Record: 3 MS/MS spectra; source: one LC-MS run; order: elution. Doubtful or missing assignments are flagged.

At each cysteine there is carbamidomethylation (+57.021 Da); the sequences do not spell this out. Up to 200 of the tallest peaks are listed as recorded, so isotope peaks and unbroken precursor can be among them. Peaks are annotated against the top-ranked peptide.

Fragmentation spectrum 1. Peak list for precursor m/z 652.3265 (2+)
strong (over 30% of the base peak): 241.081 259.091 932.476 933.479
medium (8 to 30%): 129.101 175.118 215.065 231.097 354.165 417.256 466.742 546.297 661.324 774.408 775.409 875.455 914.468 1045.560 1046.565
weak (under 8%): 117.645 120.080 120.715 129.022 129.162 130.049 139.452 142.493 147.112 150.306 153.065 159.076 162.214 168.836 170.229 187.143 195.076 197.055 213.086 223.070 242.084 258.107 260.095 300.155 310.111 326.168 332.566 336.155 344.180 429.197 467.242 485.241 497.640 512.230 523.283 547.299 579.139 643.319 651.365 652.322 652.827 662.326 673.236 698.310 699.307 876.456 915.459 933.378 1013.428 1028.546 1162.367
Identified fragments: y1 (175.118), y4 (417.256), y5 (546.297), y6 (661.324), y7 (774.408), y8 (875.455), y9 (932.476), y9²⁺ (466.742), y10 (1045.560), y10²⁺ (523.283), b2 (259.091), b4 (429.197), y9-H2O (914.468), b2-H2O (241.081), b3-H2O (354.165), b5-H2O (512.230), a1 (130.049), a2 (231.097), a3 (344.180), precursor²⁺ (652.322), int GT (159.076), b2-H2O M+1 (242.084), b2 M+1 (260.095), y9²⁺ M+1 (467.242), y5 M+1 (547.299), precursor²⁺ M+1 (652.827), y6 M+1 (662.326), y7 M+1 (775.409), y8 M+1 (876.456), y9 M+1 (933.479), y10 M+1 (1046.565)
Proposed sequence: (ac)-DTIGTIDEGGKR - 0.80

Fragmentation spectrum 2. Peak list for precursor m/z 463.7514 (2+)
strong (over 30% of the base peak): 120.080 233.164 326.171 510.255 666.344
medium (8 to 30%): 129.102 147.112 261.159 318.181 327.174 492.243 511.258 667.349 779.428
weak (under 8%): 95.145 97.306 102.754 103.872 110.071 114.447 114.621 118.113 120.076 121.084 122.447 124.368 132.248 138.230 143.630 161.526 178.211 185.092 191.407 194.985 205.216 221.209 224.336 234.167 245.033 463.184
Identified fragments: y1 (147.112), y4 (510.255), y6 (666.344), y7 (779.428), b2 (261.159), b3 (318.181), y1-H2O (129.102), y4-H2O (492.243), a2 (233.164), immonium F (120.080), immonium F M+1 (121.084), a2 M+1 (234.167), y4 M+1 (511.258), y6 M+1 (667.349)
Proposed sequence: FLGVP(ox)SYK - 0.65

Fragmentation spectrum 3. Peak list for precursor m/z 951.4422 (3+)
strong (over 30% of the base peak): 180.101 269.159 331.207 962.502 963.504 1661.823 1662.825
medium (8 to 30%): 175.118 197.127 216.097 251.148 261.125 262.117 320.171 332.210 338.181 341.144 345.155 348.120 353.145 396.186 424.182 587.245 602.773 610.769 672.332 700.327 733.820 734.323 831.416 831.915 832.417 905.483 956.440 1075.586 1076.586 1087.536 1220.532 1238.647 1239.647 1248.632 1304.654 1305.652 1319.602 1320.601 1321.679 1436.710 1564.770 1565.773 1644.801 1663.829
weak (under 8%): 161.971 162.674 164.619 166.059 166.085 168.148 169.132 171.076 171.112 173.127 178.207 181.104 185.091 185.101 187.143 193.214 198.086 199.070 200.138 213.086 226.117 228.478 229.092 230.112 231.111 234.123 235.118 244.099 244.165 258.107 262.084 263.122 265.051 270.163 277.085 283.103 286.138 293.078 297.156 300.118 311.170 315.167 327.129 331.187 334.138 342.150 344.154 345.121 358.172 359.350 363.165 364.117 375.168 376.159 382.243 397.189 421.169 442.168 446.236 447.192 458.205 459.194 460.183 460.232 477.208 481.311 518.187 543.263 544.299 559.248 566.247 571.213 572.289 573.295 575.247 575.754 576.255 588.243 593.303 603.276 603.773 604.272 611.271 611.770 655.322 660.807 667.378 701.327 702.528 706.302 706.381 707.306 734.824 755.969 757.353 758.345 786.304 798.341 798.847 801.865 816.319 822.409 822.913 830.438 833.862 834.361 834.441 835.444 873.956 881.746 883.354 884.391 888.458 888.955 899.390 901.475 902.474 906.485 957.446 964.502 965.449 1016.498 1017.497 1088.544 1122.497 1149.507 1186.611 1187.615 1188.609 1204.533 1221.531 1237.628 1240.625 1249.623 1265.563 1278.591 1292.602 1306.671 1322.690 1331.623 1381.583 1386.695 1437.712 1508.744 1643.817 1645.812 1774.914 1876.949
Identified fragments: y2 (269.159), y3 (382.243), y4 (481.311), y6 (667.378), y7 (830.438), y8 (901.475), y9 (1016.498), y10 (1087.536), y11 (1186.611), y13 (1386.695), b3 (338.181), b5 (572.289), b10 (1149.507), b10²⁺ (575.247), b11 (1220.532), b11²⁺ (610.769), b12 (1319.602), b13²⁺ (733.820), b14²⁺ (798.341), b15²⁺ (833.862), y2-H2O (251.148), b3-H2O (320.171), b8-H2O²⁺ (458.205), b10-H2O²⁺ (566.247), a2 (173.127), a5 (544.299), y2 M+1 (270.163), b5 M+1 (573.295), b10²⁺ M+1 (575.754), b10²⁺ M+2 (576.255), b11²⁺ M+1 (611.271), b11²⁺ M+2 (611.770), b13²⁺ M+1 (734.323), b13²⁺ M+2 (734.824), b14²⁺ M+1 (798.847), b15²⁺ M+1 (834.361), y8 M+1 (902.474), y9 M+1 (1017.497), y10 M+1 (1088.544), y11 M+1 (1187.615), y11 M+2 (1188.609), b11 M+1 (1221.531), b12 M+1 (1320.601)
Proposed sequence: SIHPHPTM(diox)SEAVM(ox)EAVADAYGEVIHL - 0.85

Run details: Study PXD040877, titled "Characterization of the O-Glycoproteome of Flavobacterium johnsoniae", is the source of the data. The sample was prepared from Flavobacterium johnsoniae UW101. Sample details: strain: UW101; extract: SDS-PAGE gel bands, trypsin digest. Digestion: trypsin. Acquisition instrument: Orbitrap Fusion Lumos.